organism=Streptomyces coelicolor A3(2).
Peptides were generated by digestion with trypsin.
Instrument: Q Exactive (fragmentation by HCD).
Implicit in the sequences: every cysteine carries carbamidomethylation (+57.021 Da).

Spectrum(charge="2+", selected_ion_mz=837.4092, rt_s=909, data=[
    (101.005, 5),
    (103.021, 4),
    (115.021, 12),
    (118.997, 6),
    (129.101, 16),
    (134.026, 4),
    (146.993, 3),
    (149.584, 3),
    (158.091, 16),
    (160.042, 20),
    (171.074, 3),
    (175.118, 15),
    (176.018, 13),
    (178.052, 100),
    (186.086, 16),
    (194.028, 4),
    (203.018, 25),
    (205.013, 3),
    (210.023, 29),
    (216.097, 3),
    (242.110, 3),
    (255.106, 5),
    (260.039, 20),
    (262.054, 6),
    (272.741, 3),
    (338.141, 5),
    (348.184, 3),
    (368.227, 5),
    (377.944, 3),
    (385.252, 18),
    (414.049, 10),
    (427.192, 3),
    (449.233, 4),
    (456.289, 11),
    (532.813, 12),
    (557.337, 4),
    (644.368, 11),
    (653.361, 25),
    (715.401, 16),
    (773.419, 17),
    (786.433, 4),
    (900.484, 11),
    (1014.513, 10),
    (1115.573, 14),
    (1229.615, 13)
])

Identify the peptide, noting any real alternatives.
NASTANTNNAASTAPLR
Confidence: secure

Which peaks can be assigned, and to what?
175.118 -> y1, 385.252 -> y3, 456.289 -> y4, 557.337 -> y5, 644.368 -> y6, 715.401 -> y7, 786.433 -> y8, 900.484 -> y9, 1115.573 -> y11, 1229.615 -> y12, 186.086 -> b2, 368.227 -> y3-NH3, 255.106 -> b3-H2O, 427.192 -> b5-H2O, 158.091 -> a2

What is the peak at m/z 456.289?
The m/z 456.289 peak is y4, meaning the last 4 residues (APLR), charge 1+.

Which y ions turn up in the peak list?
y1, y3, y4, y5, y6, y7, y8, y9, y11 and y12.

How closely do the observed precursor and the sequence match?
The theoretical value, m/z 837.4137, yields a relative error of -5.4 ppm.